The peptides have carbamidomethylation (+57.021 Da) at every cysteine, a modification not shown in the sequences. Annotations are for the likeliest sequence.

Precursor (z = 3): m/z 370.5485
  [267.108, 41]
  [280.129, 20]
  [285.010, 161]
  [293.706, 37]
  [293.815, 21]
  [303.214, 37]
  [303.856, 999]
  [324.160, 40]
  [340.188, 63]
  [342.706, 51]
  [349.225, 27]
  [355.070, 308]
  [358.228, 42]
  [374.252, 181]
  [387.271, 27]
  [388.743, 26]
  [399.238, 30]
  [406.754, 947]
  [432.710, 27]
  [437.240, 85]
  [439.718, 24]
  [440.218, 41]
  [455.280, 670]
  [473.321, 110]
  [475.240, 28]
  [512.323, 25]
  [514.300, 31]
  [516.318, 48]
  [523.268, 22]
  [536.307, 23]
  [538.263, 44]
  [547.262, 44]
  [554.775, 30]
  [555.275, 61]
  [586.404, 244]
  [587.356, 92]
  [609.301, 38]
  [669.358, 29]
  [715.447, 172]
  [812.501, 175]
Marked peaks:
303.856 y8+++
406.754 y7++
455.280 y8++
586.404 y5+
374.252 y3+
812.501 y7+
715.447 y6+
473.321 y4+
437.240 int PPEL
340.188 int PEL
358.228 y6++
303.214 y2+
293.706 y5++
349.225 y6-H2O++
536.307 int PPELV
280.129 b3-H2O+
Proposed peptide: EAPPELVAKR [almost certain]
Modifications: none; Precursor mass error: -0.3 ppm; Share of listed intensity explained: 75%; Bonds covered: 7 of 9; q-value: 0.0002; Taxon: Myxococcus xanthus; Residues whose order the peaks leave open: E1-A2, K9-R10

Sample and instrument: The sample material stems from Myxococcus xanthus DK 1622. Sample conditions: strain: DK1622 background; material: cells. The proteins had been digested by trypsin. Precursors were fragmented using HCD; instrument: Orbitrap Exploris 480.